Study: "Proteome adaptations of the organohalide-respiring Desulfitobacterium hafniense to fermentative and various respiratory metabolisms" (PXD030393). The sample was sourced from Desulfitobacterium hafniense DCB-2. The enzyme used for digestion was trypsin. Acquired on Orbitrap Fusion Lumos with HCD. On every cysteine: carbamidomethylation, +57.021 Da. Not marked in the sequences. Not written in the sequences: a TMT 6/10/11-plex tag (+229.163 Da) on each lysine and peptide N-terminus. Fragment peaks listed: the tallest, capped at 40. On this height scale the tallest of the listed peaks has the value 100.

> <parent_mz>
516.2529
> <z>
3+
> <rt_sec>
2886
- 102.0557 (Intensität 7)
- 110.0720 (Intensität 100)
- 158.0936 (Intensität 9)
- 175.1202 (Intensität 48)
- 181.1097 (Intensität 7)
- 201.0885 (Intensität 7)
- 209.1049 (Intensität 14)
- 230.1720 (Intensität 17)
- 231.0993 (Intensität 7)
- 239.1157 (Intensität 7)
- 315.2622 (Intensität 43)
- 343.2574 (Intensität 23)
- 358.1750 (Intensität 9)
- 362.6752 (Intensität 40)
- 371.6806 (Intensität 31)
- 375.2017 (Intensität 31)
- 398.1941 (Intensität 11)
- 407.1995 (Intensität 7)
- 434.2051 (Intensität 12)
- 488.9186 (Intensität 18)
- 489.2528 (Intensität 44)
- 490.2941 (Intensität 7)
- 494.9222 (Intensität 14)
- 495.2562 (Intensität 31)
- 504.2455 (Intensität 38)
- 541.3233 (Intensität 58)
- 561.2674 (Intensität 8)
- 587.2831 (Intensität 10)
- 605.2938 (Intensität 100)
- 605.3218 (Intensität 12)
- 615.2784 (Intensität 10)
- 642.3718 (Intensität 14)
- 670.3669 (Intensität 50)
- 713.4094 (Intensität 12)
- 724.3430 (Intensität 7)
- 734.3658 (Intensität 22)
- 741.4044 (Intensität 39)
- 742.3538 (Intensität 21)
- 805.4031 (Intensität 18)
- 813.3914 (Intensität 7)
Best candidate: IM(ox)DEAHTEAER
Confidence: 0.99
Modified residues: oxidation on M2; Calculated mass: 1545.7296 Da; Precursor error: +4.7 ppm; Matched intensity: 85%; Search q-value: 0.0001; Neutral mass: 1545.737 Da
Annotated peaks: {"102.0557": "Imm-E", "110.0720": "Imm-H", "158.0936": "y(1)-NH3", "175.1202": "y(1)", "181.1097": "int. AH-CO", "201.0885": "int. EA", "209.1049": "int. AH", "230.1720": "tag ion", "231.0993": "int. TE", "239.1157": "int. HT", "315.2622": "a(1)", "343.2574": "b(1)", "358.1750": "y(3)-NH3", "362.6752": "y(6)-H2O²⁺", "371.6806": "y(6)²⁺", "375.2017": "y(3)", "398.1941": "y(7)-H2O²⁺", "407.1995": "y(7)²⁺", "490.2941": "b(2)", "494.9222": "parent-CH4SO³⁺", "504.2455": "y(4)", "541.3233": "b(3)-CH4SO", "587.2831": "y(5)-H2O", "605.2938": "y(5)", "605.3218": "b(3)", "670.3669": "b(4)-CH4SO", "724.3430": "y(6)-H2O", "734.3658": "b(4)", "741.4044": "b(5)-CH4SO", "742.3538": "y(6)", "805.4031": "b(5)", "813.3914": "y(7)"}